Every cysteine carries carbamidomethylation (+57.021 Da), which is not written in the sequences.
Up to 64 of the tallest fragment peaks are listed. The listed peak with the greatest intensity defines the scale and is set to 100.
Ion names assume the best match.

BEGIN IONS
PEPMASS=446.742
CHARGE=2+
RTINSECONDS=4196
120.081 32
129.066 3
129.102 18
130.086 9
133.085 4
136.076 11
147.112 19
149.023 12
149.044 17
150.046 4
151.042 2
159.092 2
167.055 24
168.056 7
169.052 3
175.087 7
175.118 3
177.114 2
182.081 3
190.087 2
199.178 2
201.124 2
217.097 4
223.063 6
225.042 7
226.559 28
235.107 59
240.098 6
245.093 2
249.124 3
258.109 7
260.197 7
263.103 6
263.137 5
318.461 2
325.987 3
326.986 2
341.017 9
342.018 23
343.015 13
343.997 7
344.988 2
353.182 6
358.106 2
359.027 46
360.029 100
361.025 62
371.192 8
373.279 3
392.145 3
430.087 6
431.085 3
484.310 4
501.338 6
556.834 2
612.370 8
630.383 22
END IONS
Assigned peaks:
F immonium: 120.081
y1-H2O: 129.102
y1-NH3: 130.086
y1: 147.112
a2: 235.107
b2-H2O: 245.093
y2: 260.197
b2: 263.103
internal EQL-H2O: 353.182
internal EQL: 371.192
y3: 373.279
b3: 392.145
y4-NH3: 484.310
y4: 501.338
y5-H2O: 612.370
y5: 630.383
What it could be:
#1 DFEQLLK [confident, 99%]
Mods: none
Molecular formula: C41H65N9O13
Calculated monoisotopic mass: 891.4702 Da
Matched intensity: 32%
Bond coverage: 5 of 6
Taxon: Fervidobacterium pennivorans
Residues whose order the peaks leave open: D1-F2

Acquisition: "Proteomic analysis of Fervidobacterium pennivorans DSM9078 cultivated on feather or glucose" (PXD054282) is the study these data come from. Organism: Fervidobacterium pennivorans DSM 9078. Experimental condition: strain: DSM 9078; genome: CP003260. Digestion: trypsin. The instrument in this experiment was Orbitrap Exploris 480.